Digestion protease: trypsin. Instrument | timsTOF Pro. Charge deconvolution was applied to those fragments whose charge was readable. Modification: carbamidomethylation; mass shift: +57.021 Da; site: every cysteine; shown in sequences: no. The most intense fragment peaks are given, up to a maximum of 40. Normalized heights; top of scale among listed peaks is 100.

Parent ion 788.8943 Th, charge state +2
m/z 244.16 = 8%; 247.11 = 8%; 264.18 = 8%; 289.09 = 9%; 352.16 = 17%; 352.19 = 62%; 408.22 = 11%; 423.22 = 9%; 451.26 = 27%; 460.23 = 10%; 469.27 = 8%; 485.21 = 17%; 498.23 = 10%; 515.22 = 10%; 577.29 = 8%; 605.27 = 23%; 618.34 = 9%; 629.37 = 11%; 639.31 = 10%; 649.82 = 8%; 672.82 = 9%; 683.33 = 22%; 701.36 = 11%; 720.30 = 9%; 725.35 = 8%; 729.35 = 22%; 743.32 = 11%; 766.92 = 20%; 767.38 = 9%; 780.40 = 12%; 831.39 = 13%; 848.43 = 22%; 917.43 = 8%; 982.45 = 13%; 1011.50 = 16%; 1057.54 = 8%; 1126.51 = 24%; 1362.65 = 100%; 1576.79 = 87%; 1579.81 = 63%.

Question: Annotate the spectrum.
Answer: 1362.65: y(11) | 1576.79: precursor | 352.19: b(3) | 451.26: b(4) | 1126.51: y(9) | 605.27: internal-PMVNY | 729.35: b(6) | 848.43: y(7) | 352.16: internal-HVD | 1011.50: y(8) | 831.39: y(7)-NH3 | 701.36: a(6) | 672.82: y(11)-H2O 2+ | 244.16: y(2)

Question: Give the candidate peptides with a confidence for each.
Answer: TLHVDYPMVNYPK
Match confidence: 0.99

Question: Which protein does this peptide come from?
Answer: Probable inactive ribonuclease-like protein 13 (Rnase13, Q5GAM7), residues 34 to 46.

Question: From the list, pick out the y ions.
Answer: y2, y7, y8, y9 and y11.

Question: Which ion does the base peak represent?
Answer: The ion observed at m/z 1362.65 is y(11). It represents the last 11 residues (HVDYPMVNYPK), charge 1+.

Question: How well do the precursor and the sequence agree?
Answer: The calculated value is m/z 788.8951, and the resulting error is -1.0 ppm.